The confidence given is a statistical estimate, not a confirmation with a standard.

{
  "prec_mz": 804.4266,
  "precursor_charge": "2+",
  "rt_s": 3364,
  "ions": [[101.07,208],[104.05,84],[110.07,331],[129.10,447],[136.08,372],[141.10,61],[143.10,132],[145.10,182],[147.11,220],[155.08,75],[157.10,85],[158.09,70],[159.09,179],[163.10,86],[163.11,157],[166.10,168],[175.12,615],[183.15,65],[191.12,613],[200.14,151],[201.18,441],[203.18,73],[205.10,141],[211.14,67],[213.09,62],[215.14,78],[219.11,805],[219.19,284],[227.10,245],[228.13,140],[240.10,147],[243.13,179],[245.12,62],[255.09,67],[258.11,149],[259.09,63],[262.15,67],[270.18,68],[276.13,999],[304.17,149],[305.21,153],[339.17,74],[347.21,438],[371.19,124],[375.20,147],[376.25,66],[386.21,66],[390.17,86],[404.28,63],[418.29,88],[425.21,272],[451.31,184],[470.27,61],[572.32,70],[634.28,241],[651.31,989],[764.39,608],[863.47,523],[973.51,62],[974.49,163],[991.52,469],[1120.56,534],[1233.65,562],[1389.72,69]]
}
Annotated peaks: b3 (276.13), y5 (651.31), b2 (219.11), y1 (175.12), a2 (191.12), y6 (764.39), y10 (1233.65), y9 (1120.56), y7 (863.47), y8 (991.52), int GV-CO (129.10), a4 (347.21), imm. Y (136.08), y3 (425.21), int PE (227.10), y5-NH3 (634.28), imm. Q (101.07), int LE (243.13), y8-NH3 (974.49), int QV-CO (200.14), int FGV (304.17), int EQ (258.11), b4 (375.20), int EQ-H2O (240.10), int FG (205.10), int QV (228.13), int LEQ (371.19), int PEY (390.17), int GV (157.10), int LE-CO (215.14), y1-NH3 (158.09), int GVL (270.18), int LP (211.14), y2 (262.15), int LP-CO (183.15), y2-NH3 (245.12), y8-H2O (973.51)
Leading candidate: AFGVLEQVLPEYSR
Est. probability: 99%
Modifications: none | Elemental formula: C74H114N18O22 | Monoisotopic mass: 1606.8355 Da | Intensity explained: 76% | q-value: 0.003 | Observed mass: 1606.839 Da

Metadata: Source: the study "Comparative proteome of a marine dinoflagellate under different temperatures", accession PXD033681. The sample was prepared from Prorocentrum donghaiense. The study asks how temperature changes the proteome of the marine dinoflagellate Prorocentrum donghaiense. Cultures were acclimated semi-continuously at 19, 22, 25 and 28 °C, and two biological replicates per temperature were combined in one iTRAQ 8-plex set that was fractionated before LC-MS/MS. Proteins were digested with trypsin. Spectra were acquired by HCD fragmentation; the instrument was Q Exactive.